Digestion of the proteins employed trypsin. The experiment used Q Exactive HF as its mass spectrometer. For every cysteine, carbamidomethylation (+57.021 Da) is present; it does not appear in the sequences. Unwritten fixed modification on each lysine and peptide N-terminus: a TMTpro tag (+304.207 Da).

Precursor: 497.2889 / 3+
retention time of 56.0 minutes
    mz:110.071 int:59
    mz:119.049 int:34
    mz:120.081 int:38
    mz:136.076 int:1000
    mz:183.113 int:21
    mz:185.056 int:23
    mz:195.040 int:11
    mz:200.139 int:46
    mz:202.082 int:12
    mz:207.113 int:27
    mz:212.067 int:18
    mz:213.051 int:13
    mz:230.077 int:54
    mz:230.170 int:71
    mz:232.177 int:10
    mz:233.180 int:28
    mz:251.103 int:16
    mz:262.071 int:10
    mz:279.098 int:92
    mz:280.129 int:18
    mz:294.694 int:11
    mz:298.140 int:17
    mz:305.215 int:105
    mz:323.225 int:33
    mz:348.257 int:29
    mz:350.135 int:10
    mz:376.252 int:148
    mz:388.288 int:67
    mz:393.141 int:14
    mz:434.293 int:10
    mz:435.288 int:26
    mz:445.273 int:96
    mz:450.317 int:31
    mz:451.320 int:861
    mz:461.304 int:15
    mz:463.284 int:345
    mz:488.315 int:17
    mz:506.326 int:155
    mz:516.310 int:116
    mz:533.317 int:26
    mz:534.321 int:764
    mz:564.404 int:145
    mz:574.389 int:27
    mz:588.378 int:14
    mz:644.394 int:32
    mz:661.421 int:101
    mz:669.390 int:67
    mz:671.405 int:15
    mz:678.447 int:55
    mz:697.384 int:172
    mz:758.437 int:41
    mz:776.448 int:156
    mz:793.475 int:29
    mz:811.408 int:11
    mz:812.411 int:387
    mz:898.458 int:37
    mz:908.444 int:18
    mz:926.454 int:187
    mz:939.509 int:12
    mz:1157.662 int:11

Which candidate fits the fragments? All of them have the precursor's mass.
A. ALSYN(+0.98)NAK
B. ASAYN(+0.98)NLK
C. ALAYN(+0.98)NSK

B, i.e. ASAYN(+0.98)NLK. Matches among the b and y ions: 2 for A, 10 for B and 2 for C.

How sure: near certain, 99%
What each peak is: 136.076 is immonium Y | 202.082 is internal N(+0.98)N-CO | 230.077 is internal N(+0.98)N | 251.103 is internal YN(+0.98)-CO | 279.098 is internal YN(+0.98) | 305.215 is intact tag | 348.257 is a1 | 350.135 is internal AYN(+0.98) | 376.252 is b1 | 393.141 is internal YN(+0.98)N | 434.293 is y1-NH3 | 435.288 is a2 | 445.273 is b2-H2O | 451.320 is y1 | 463.284 is b2 | 506.326 is a3 | 516.310 is b3-H2O | 534.321 is b3 | 564.404 is y2 | 661.421 is y3-NH3 | 669.390 is a4 | 678.447 is y3 | 697.384 is b4 | 776.448 is y4-NH3 | 793.475 is y4 | 812.411 is b5 | 898.458 is a6 | 908.444 is b6-H2O | 926.454 is b6 | 939.509 is y5-NH3